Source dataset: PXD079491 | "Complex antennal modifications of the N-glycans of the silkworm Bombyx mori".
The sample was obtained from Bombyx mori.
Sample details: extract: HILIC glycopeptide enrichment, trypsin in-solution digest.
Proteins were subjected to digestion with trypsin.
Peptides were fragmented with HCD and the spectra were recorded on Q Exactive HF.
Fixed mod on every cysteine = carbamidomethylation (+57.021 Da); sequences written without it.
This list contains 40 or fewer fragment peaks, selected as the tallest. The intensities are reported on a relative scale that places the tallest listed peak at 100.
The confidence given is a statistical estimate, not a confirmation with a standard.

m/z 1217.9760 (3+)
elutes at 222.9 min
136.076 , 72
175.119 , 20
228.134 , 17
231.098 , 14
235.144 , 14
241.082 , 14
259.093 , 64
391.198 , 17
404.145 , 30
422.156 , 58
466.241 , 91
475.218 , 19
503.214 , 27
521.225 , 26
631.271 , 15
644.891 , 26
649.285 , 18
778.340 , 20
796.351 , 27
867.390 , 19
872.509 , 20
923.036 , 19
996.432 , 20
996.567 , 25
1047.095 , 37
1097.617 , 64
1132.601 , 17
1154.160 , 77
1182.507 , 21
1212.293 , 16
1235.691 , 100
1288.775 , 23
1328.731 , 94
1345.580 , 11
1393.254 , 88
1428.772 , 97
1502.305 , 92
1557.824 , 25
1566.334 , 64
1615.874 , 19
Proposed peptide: EEYVQFAEWYLTTFTGGILDVLLRILDQYR - confident, 99%
Modifications: none
Error: +11.0 ppm
Explained intensity: 97%
Neutral mass: 3650.906 Da
Residues the ladder does not order: G16-D20, V21-D27, Q28-Y29
Peak assignments:
mz,ion
175.119,y(1)
466.241,y(3)
1288.775,y(10)
644.891,y(10)^2
872.509,y(15)^2
923.036,y(16)^2
996.567,y(17)^2
1047.095,y(18)^2
1097.617,y(19)^2
1154.160,y(20)^2
1235.691,y(21)^2
1328.731,y(22)^2
1393.254,y(23)^2
1428.772,y(24)^2
1502.305,y(25)^2
1566.334,y(26)^2
1615.874,y(27)^2
259.093,b(2)
422.156,b(3)
521.225,b(4)
649.285,b(5)
796.351,b(6)
867.390,b(7)
996.432,b(8)
1182.507,b(9)
1345.580,b(10)
1557.824,y(26)-NH3^2
241.082,b(2)-H2O
404.145,b(3)-H2O
503.214,b(4)-H2O
631.271,b(5)-H2O
778.340,b(6)-H2O
231.098,a(2)
1212.293,parent-NH3^3
228.134,internal VQ
391.198,internal YVQ
136.076,immonium Y